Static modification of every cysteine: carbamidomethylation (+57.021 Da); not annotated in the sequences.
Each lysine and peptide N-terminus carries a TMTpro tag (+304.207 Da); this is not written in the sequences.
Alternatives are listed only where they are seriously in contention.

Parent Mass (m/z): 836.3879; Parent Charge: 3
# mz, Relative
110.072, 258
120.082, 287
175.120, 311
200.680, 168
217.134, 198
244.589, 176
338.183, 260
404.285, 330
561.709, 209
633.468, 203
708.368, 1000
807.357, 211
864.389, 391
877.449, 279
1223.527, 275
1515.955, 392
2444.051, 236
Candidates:
* VCSGPFFGGAACQGPQDEYR (confidence 0.90)
PTMs: only the fixed ones
Chemical formula: C102[13C]7H160N28[15N]2O34S2
Calculated mass: 2506.1330 Da
Precursor error: +3.5 ppm
Order not fixed by the main ion series: C2-G4, P5-A10, A11-Q13, P15-E18
Annotated peaks: [(708.368, "b4"), (864.389, "y7"), (404.285, "b1"), (175.120, "y1"), (120.082, "imm F"), (1223.527, "y10"), (338.183, "y2"), (807.357, "y6")]

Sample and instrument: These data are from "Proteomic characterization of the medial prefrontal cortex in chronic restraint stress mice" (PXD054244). The sample is from Mus musculus. Experimental condition: material: medial prefrontal cortex. Proteolytic enzyme: trypsin. The data come from Orbitrap Fusion Lumos.